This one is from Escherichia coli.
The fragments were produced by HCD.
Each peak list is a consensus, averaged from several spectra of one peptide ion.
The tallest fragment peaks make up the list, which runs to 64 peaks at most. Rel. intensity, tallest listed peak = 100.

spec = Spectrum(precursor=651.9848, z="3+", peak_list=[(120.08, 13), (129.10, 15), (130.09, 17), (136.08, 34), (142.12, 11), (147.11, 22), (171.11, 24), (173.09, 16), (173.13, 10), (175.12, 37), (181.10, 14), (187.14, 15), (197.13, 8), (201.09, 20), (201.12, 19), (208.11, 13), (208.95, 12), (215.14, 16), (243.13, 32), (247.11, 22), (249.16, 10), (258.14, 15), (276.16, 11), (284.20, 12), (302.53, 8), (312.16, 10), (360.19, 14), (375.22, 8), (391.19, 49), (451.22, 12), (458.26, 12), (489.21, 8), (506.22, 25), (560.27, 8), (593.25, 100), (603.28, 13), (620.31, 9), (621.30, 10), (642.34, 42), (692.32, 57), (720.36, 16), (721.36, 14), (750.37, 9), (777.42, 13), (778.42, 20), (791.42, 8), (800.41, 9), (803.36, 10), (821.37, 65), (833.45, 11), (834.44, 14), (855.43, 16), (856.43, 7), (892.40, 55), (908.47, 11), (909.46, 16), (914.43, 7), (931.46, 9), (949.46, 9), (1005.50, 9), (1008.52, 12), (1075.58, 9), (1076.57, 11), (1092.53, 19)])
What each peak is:
* 175.12 = y1
* 391.19 = y3
* 506.22 = y4
* 593.25 = y5
* 692.32 = y6
* 821.37 = y7
* 892.40 = y8
* 1005.50 = y9
* 1092.53 = y10
* 215.14 = b2
* 620.31 = b6
* 949.46 = b9
* 803.36 = y7-18
* 197.13 = b2-18
* 360.19 = b3-18
* 603.28 = b6-17
* 931.46 = b9-18
* 187.14 = a2
* 173.09 = internal-AD[Methyl]-28
* 173.13 = internal-SL-28
* 201.09 = internal-AD[Methyl]
* 201.12 = internal-SL
* 243.13 = internal-LE
* 136.08 = immonium Y
Candidates, best first:
#1 LTYAGNLESLAD[Methyl]VSDSER (99%)
Mods: methylation on D12
Elemental formula: C82H132N22O33
Calculated mass: 1952.9327 Da
Intensity explained: 55%
Backbone bonds with an ion: 11 of 17
Order not fixed by the main ion series: L1-T2, Y3-N6, L7-E8, S16-E17